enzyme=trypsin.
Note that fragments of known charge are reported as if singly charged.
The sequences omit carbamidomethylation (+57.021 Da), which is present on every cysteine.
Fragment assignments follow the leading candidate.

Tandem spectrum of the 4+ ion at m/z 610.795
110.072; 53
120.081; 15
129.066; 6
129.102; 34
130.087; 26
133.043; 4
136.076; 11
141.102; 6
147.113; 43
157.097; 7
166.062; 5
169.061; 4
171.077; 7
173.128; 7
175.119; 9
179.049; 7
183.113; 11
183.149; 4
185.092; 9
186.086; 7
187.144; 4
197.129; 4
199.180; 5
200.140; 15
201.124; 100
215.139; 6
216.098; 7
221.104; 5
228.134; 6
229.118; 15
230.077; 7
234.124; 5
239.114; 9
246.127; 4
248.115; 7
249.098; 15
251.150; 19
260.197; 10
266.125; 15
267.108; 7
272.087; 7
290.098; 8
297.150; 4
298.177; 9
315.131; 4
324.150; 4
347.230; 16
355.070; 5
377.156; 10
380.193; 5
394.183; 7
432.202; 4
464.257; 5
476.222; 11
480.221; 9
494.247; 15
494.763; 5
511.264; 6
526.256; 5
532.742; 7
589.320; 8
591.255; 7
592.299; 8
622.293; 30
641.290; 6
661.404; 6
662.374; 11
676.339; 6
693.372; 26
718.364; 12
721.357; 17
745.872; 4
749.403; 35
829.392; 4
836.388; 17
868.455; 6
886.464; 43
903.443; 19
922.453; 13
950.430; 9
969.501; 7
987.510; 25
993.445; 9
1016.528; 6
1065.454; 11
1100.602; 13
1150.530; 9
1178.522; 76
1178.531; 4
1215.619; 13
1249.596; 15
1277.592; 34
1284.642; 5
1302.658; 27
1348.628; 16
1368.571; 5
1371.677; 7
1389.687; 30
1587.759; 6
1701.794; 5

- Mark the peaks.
  Imm-H (110.072); y1-H2O (129.102); y1-NH3 (130.087); y1 (147.113); IT-CO internal (187.144); IT-H2O internal (197.129); QV-CO internal (200.140); a2 (201.124); IT internal (215.139); NT internal (216.098); TH-H2O internal (221.104); QV internal (228.134); b2 (229.118); DN internal (230.077); TH internal (239.114); y2 (260.197); QH internal (266.125); SSD-H2O internal (272.087); SSD internal (290.098); y3 (347.230); QHQ internal (394.183); b4-H2O (476.222); HQVD internal (480.221); b5 (622.293); y6 (662.374); a6 (693.372); b6 (721.357); y14++ (745.872); y7 (749.403); b7 (836.388); y8-H2O (868.455); y8 (886.464); b8 (950.430); y9-H2O (969.501); y9 (987.510); y10 (1100.602); y11 (1215.619); y12-H2O (1284.642); y12 (1302.658); y13-H2O (1371.677); y13 (1389.687); y15-NH3 (1587.759); y16-H2O (1701.794)

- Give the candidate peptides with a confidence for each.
    DLQHQVDNTSSDITHSSVESLK (prob. 0.99)